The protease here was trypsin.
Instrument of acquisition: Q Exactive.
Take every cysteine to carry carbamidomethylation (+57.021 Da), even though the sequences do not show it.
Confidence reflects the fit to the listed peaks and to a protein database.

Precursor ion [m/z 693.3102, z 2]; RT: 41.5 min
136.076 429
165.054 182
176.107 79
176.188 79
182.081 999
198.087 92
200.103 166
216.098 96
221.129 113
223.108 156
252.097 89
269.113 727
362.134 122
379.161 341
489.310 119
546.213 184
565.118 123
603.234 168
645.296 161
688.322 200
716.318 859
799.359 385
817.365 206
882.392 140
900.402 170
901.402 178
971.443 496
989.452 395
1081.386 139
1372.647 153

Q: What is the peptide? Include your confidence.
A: FTCHGLTTAQSY (0.99)

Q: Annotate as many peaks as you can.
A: 136.08 is immonium Y; 182.08 is y1+; 198.09 is int QS-H2O; 200.10 is int AQ; 216.10 is int QS; 221.13 is a2+; 269.11 is y2+; 379.16 is y3-H2O+; 546.21 is b4+; 603.23 is b5+; 688.32 is a6+; 716.32 is b6+; 799.36 is b7-H2O+; 817.37 is b7+; 900.40 is b8-H2O+; 901.40 is b8-H2O+ 13C; 971.44 is b9-H2O+; 989.45 is b9+

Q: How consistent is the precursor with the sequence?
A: Against the calculated m/z of 693.3114, the error is -1.7 ppm.

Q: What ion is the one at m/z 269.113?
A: m/z 269.113 represents y2+, namely the last 2 residues (SY), charge 1+.

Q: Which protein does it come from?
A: Myomesin-1 (Myom1, Q62234), residues 776 to 787.